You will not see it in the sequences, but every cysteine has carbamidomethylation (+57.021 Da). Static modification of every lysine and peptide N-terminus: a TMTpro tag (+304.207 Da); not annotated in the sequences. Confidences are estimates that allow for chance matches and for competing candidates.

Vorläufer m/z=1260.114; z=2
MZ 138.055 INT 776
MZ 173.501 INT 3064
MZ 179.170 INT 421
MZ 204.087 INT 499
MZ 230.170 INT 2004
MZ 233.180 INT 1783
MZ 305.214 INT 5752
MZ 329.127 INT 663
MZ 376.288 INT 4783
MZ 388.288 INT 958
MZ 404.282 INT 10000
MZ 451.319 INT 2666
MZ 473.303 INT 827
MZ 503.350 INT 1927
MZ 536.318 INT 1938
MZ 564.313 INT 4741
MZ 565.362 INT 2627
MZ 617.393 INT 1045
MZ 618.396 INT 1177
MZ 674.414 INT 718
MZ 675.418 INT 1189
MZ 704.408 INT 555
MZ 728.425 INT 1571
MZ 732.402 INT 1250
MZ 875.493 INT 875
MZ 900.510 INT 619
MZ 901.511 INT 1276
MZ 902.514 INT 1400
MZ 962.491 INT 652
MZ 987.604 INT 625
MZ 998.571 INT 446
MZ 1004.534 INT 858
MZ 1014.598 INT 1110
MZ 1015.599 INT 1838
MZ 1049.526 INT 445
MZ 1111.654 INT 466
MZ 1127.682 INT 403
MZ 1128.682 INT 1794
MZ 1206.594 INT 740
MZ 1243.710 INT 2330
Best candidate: VCPATESTYSDEFYNK [99%]
Calculated monoisotopic mass: 2518.2183 Da | Intensity explained: 58% | Cleavages seen: 11 of 15 | Precursor neutral mass: 2518.213 Da | Order not fixed by the main ion series: P3-A4, T5-E6, T8-Y9, S10-D11
Fragment annotation:
451.319 y1
565.362 y2
728.425 y3
875.493 y4
1004.534 y5
1206.594 y7
404.282 b1
564.313 b2
732.402 b4
962.491 b6
1049.526 b7
376.288 a1
536.318 a2
704.408 a4
329.127 int. CPA
305.214 tag ion

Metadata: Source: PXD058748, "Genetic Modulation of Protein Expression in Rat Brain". Origin (species): Rattus norvegicus. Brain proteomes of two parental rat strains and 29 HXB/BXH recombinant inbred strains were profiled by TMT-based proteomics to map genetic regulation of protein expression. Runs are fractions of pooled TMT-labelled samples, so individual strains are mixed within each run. Recorded for this sample: material: whole brain. Enzymatic digestion was performed using trypsin. Fragmentation: HCD; instrument: Orbitrap Fusion.